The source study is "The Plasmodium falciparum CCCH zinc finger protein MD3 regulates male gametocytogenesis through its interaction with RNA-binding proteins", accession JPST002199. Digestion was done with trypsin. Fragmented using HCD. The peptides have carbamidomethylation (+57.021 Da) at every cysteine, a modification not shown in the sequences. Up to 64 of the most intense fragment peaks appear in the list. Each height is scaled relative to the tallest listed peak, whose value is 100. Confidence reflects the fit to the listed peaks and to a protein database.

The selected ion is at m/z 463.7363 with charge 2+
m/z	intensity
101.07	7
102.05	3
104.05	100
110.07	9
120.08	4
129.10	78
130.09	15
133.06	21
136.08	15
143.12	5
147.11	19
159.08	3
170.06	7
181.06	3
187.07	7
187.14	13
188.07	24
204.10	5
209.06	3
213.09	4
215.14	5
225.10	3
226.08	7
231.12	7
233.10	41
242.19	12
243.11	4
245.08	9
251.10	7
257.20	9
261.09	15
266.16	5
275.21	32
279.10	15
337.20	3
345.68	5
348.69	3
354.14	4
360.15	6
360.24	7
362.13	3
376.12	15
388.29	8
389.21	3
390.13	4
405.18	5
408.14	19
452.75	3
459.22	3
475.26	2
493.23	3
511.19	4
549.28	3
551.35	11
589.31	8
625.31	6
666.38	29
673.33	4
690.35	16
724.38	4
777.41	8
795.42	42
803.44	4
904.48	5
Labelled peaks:
ion	m/z
y1	147.11
y2	275.21
y3	388.29
y4	551.35
y5	666.38
y6	795.42
b2	261.09
b3	376.12
y1-H2O	129.10
y1-NH3	130.09
y2-H2O	257.20
y6-H2O	777.41
y6-H2O++	389.21
a2	233.10
internal IK	242.19
internal ED	245.08
internal DY-CO	251.10
internal DY	279.10
internal EDY-H2O	390.13
internal EDY	408.14
imm E	102.05
imm M	104.05
imm Y	136.08
Candidate: MEDYIKK
Posterior probability: 99%
Lower-ranked matches: -
PTMs: none | Chemical formula: C41H67N9O13S | Precursor error: +0.2 ppm | Intensity explained: 67% | Bond coverage: 6 of 6 | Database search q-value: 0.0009 | Stretches of unproven order: none